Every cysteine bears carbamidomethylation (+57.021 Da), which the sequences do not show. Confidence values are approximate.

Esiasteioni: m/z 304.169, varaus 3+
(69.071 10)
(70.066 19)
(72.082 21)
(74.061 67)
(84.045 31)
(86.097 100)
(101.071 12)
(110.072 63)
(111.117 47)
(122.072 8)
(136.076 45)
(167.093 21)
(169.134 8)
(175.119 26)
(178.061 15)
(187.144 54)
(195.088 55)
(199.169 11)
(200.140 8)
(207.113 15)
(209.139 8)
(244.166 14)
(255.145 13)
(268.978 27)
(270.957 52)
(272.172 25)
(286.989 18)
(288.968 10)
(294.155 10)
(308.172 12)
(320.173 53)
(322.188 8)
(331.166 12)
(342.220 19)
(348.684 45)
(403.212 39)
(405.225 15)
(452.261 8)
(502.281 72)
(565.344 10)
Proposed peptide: TLGHVMPR [high]
Mods: none; Chemical formula: C39H67N13O10S; Monoisotopic mass: 909.4855 Da; Backbone bonds with an ion: 6 of 7; Order not fixed by the main ion series: G3-H4
Interpreted peaks:
(69.071 10) n/a
(70.066 19) P immonium
(72.082 21) V immonium
(74.061 67) a1+
(84.045 31) n/a
(86.097 100) L/I immonium
(101.071 12) n/a
(110.072 63) H immonium
(111.117 47) n/a
(122.072 8) n/a
(136.076 45) n/a
(167.093 21) internal-GH-CO
(169.134 8) n/a
(175.119 26) y1+
(178.061 15) n/a
(187.144 54) a2+
(195.088 55) internal-GH
(199.169 11) n/a
(200.140 8) n/a
(207.113 15) n/a
(209.139 8) n/a
(244.166 14) a3+
(255.145 13) y2-NH3+
(268.978 27) n/a
(270.957 52) n/a
(272.172 25) y2+
(286.989 18) n/a
(288.968 10) n/a
(294.155 10) internal-GHV
(308.172 12) internal-LGH
(320.173 53) n/a
(322.188 8) n/a
(331.166 12) n/a
(342.220 19) n/a
(348.684 45) y6++
(403.212 39) y3+
(405.225 15) y7++
(452.261 8) n/a
(502.281 72) y4+
(565.344 10) n/a

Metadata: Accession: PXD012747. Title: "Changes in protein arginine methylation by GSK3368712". Species sampled: Homo sapiens. The protease here was trypsin. For these spectra the fragmentation method was HCD.